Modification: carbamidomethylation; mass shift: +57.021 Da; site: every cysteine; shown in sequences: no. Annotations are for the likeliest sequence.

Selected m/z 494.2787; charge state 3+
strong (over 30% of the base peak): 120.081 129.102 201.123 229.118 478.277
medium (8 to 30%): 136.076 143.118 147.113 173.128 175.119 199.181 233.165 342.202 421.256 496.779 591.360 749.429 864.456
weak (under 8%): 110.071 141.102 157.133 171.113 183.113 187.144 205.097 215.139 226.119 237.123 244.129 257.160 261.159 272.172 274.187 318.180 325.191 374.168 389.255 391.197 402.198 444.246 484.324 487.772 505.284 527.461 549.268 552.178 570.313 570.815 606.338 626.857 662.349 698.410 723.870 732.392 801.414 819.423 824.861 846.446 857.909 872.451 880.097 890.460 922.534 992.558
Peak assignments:
175.119: y1
274.187: y2
421.256: y3
478.277: y4
591.360: y5
749.429: y7
864.456: y8
992.558: y9
496.779: y9++
570.313: y10++
626.857: y11++
229.118: b2
342.202: b3
732.392: b6
819.423: b7
890.460: b8
257.160: y2-NH3
846.446: y8-H2O
487.772: y9-H2O++
801.414: b7-H2O
872.451: b8-H2O
201.123: a2
143.118: internal LG-CO
171.113: internal LG
205.097: internal GF
233.165: internal LF-CO
244.129: internal KD
261.159: internal LF
318.180: internal LGF
389.255: internal LFK
391.197: internal FKD
402.198: internal KDSA
120.081: immonium F
570.815: y10++ iso1
Peptide: DLLFKDSALGFVR [0.99]
Precursor error: +3.8 ppm | Explained intensity: 71% | Bond coverage: 11 of 12 | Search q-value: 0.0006 | Measured neutral mass: 1479.814 Da | Order not fixed by the main ion series: D1-L2

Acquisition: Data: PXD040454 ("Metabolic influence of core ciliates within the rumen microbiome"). Sampled organism(s): Capra hircus. The digest was prepared with trypsin. Spectra were acquired on Q Exactive HF.